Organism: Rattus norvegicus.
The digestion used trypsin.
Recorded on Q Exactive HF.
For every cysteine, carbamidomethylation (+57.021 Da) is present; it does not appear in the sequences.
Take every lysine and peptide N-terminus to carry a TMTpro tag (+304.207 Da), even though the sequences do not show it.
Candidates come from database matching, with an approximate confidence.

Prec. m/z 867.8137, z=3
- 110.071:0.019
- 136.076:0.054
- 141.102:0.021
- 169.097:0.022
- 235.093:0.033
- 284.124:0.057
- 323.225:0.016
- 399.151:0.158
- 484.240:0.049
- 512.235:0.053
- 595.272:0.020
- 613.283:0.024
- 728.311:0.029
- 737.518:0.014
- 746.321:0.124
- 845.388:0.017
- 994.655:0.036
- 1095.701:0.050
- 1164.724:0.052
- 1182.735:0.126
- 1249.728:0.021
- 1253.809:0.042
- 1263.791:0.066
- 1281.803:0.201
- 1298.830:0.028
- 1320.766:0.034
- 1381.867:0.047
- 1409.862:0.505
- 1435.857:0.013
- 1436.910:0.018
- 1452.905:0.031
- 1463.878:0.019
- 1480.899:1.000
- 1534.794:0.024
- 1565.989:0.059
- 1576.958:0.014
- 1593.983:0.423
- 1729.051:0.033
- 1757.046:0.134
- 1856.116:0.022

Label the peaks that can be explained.
235.093 y2
746.321 y7
845.388 y8
737.518 b1
994.655 b4
1095.701 b5
1182.735 b6
1281.803 b7
1409.862 b8
1480.899 b9
1593.983 b10
1757.046 b11
1856.116 b12
728.311 y7-H2O
1164.724 b6-H2O
1263.791 b7-H2O
1463.878 b9-NH3
1576.958 b10-NH3
1253.809 a7
1381.867 a8
1452.905 a9
1565.989 a10
1729.051 a11
141.102 internal-PA-CO
169.097 internal-PA
284.124 internal-PAD
399.151 internal-PADD
512.235 internal-PADDL
613.283 internal-PADDLT
136.076 Y immonium

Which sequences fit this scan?
  KGSITSVQAIYVPADDLTD	confident

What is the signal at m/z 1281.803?
mz=1281.803; ion=b7; description=the first 7 residues (KGSITSV), charge 1+

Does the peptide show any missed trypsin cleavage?
1: after K1.

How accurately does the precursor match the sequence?
The mass error is -0.1 ppm, as the calculated m/z is 867.8138.

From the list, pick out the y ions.
y2, y7 and y8.